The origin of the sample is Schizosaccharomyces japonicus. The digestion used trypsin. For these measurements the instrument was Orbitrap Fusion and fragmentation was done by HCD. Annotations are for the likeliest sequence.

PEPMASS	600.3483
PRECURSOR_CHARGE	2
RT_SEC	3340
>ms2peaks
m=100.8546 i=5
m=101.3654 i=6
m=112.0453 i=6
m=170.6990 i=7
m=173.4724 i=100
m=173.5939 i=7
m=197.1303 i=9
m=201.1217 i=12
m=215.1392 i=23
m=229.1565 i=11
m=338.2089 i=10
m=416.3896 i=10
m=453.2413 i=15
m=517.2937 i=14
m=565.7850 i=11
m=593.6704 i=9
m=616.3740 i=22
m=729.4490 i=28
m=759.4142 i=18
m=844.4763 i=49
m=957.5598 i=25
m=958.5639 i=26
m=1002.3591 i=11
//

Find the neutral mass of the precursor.
(m/z − 1.00728) × 2 = 1198.682 Da.

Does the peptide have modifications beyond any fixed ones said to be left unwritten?
Negative.

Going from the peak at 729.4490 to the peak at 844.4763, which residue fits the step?
A residue mass of 115.0269, that of aspartate (D), matches the observed gap of 115.0273.

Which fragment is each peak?
517.29 = y4+ | 729.45 = y6+ +IV | 844.48 = y7+ +D | 957.56 = y8+ +L | 338.21 = b3-H2O+ | 215.14 = a2+ | 958.56 = y8+ M+1

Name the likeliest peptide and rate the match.
1) ELLDIVEQLK	99%

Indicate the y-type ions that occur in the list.
y4, y6, y7 and y8.

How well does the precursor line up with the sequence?
The m/z should be 600.3477 in theory, so the error is +1.0 ppm.

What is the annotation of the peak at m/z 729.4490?
The ion at m/z 729.4490 is y6+, corresponding to the last 6 residues (IVEQLK), charge 1+.

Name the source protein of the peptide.
mRNA cleavage and polyadenylation specificity factor complex subunit Ctf1 (ctf1, B6K5P6), residues 197 to 206.